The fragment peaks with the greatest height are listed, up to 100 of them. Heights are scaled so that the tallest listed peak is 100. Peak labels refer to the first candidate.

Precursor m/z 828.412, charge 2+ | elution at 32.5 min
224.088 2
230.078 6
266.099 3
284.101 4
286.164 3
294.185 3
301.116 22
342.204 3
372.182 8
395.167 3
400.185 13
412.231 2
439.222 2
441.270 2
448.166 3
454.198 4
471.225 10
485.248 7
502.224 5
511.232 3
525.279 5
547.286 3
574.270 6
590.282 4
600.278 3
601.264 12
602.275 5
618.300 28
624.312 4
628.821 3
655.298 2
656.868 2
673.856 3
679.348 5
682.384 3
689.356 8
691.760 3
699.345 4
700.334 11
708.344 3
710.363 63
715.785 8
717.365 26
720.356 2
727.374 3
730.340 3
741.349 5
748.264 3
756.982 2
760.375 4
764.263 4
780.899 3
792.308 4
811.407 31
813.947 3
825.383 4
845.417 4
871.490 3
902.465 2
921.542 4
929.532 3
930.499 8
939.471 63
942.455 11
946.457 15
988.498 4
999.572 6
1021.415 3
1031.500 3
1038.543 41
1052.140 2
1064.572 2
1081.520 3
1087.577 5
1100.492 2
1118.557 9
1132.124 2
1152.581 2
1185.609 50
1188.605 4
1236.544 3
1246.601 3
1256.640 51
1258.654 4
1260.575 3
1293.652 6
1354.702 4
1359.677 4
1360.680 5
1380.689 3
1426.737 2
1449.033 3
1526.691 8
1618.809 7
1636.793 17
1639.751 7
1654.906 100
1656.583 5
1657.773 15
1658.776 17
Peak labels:
| m/z | ion |
|---|---|
| 939.47 | y7 |
| 710.36 | y5 |
| 1256.64 | y10 |
| 1185.61 | y9 |
| 1038.54 | y8 |
| 811.41 | y6 |
| 618.30 | b6 |
| 717.37 | b7 |
| 301.12 | b3 |
| 946.46 | b9 |
| 400.19 | b4 |
| 601.26 | b6-NH3 |
| 700.33 | b7-NH3 |
| 471.23 | b5 |
| 485.25 | y3 |
| 230.08 | b2 |
| 699.35 | b7-H2O |
| 845.42 | b8 |
| 454.20 | b5-NH3 |
| 628.82 | y10++ |
| 600.28 | b6-H2O |
| 1426.74 | y12 |
Rank 1: DNAVAFVQTPQYFR
Certainty: 0.99
Modified residues: none; Molecular formula: C76H110N20O22; Theoretical neutral mass: 1654.8104 Da; Intensity explained: 52%; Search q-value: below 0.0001; Precursor neutral mass: 1654.809 Da; Residues the ladder does not order: D1-N2, P10-Q11, Y12-R14

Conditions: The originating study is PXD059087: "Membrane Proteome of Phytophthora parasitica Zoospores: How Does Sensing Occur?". Derived from Phytophthora nicotianae. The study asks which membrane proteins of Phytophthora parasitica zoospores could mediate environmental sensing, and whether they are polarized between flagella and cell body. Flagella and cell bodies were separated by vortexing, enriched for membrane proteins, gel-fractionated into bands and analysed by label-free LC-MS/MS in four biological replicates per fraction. Experimental condition: material: zoospore flagella membrane fraction; time: zoospore stage; medium: V8 liquid medium, then 2% water agar for 7 days, zoospores released in water; extract: membrane-enriched (Mem-PER), SDS-PAGE gel band in-gel tryptic digest. Peptides were produced with trypsin as the protease. Analysis was carried out on timsTOF Pro.